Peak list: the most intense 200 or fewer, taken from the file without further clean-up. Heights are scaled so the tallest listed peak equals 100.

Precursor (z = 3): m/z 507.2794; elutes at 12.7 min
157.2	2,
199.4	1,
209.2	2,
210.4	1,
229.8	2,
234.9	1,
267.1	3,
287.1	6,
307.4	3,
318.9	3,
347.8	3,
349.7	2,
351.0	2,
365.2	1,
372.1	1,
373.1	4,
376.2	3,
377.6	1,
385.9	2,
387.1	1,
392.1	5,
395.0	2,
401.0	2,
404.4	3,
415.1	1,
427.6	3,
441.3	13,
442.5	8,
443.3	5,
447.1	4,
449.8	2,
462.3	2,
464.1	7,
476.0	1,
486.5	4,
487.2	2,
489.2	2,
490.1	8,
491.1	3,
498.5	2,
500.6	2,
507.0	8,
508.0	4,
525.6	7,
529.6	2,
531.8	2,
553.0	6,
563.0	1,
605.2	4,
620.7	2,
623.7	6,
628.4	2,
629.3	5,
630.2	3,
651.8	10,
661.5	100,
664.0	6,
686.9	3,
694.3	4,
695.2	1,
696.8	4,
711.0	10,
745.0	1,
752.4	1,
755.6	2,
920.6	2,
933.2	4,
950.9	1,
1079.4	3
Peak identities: 347.8 [y6++] | 441.3 [b4] | 651.8 [b11++] | 661.5 [y11++] | 694.3 [y6] | 695.2 [y6 iso1] | 711.0 [y12++]
Peptide matches: {"VVLEEKKPM(ox)MTAK": "leaning, 65%", "VVLEEKKPMM(ox)TAK": "doubtful, 30%"}
Too few site-determining ions to place the modification firmly.
Source protein: Aldehyde-alcohol dehydrogenase (C8U37_1337, A0A2T5I843) | Organism: Trichococcus patagoniensis | Observed mass: 1518.816 Da

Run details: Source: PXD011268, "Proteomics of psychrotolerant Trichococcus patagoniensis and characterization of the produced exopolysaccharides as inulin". organism=Trichococcus patagoniensis. Enzymatic digestion was performed using trypsin. The peptide ions were fragmented by CID; the mass spectrometer was LTQ Orbitrap. Fragment masses are of low resolution, good to about 0.5 m/z.